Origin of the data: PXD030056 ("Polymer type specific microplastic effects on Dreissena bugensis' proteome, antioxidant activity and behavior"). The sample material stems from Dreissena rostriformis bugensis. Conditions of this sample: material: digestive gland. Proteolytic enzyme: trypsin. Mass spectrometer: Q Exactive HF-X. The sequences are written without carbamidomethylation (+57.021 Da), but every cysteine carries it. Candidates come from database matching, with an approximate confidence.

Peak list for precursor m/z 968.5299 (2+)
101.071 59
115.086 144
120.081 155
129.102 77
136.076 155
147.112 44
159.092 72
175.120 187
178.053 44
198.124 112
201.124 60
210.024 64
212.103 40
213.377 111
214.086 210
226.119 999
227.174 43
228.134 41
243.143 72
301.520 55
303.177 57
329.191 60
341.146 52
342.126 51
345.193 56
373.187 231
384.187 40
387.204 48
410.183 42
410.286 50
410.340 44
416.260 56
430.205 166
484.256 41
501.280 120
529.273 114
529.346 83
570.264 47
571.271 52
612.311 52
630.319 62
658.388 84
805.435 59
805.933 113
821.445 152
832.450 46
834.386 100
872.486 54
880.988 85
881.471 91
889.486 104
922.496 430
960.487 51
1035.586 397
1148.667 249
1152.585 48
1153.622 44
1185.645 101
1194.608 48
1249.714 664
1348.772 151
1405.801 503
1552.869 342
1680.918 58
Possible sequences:
1) SAPQFGVTLLTYELLQR: confident, 99%
PTMs: none; Cleavages seen: 15 of 16; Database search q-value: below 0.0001; Stretches of unproven order: S1-A2
Fragment matches: 226.119 [int PQ] | 1249.714 [y10] | 1405.801 [y12] | 922.496 [y7] | 1035.586 [y8] | 1552.869 [y13] | 1148.667 [y9] | 373.187 [int PQF] | 175.120 [y1] | 430.205 [int PQFG] | 120.081 [immonium F] | 136.076 [immonium Y] | 821.445 [y6] | 1348.772 [y11] | 529.273 [int PQFGV] | 198.124 [int PQ-28] | 889.486 [y15(2+)] | 880.988 [y15-17(2+)] | 658.388 [y5] | 529.346 [y4] | 630.319 [int PQFGVT] | 201.124 [int VT] | 101.071 [immonium Q] | 1680.918 [y14] | 303.177 [y2] | 416.260 [y3] | 570.264 [b6-18] | 832.450 [y14-17(2+)] | 227.174 [int LL] | 228.134 [a3] | 384.187 [b4]